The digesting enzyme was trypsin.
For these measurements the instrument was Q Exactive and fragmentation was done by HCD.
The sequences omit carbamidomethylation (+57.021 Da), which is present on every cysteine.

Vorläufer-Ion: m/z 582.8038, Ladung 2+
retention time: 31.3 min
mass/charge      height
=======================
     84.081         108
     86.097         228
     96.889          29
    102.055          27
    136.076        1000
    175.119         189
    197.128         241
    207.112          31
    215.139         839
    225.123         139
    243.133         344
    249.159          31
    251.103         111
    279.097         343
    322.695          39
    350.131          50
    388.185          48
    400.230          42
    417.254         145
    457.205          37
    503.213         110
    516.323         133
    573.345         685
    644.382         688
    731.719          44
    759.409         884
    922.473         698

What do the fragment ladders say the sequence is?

The precursor at m/z 582.8038 with charge 2+ has a neutral mass of 1163.593 Da.

y series, read from the C-terminus, starting from water plus a proton (19.018):
y1 175.119: +156.101 = R
y? 417.254: +242.135 = maybe E + L/I, or K + N; order not shown
y? 516.323: +99.069 = V
y? 573.345: +57.022 = G
y? 644.382: +71.037 = A
y? 759.409: +115.027 = D
y? 922.473: +163.064 = Y
The gap from the last y ion to the whole peptide (MH+) is 242.13, which corresponds to maybe E + L/I, or K + N; order not shown

The steps fix <gap 242.13>YDAGV<gap 242.135>R, where a mass stands for residues that they leave open.

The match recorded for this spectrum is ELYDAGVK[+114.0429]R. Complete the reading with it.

242.13 = EL (calculated 242.127)
242.135 = K[+114.0429] (calculated 242.138)
Total: 1163.593 Da calculated, 1163.593 Da from the precursor.

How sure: very high, 99%
Ions assigned: 136.076 (imm. Y) | 759.409 (y6+) | 215.139 (a2+) | 922.473 (y7+) | 644.382 (y5+) | 573.345 (y4+) | 243.133 (b2+) | 279.097 (internal-YD) | 86.097 (imm. L/I) | 175.119 (y1+) | 417.254 (y2+) | 225.123 (b2-H2O+) | 516.323 (y3+) | 251.103 (internal-YD-CO) | 503.213 (b4-H2O+) | 350.131 (internal-YDA) | 388.185 (b3-H2O+) | 400.230 (y2-NH3+) | 322.695 (y5++) | 102.055 (a1+)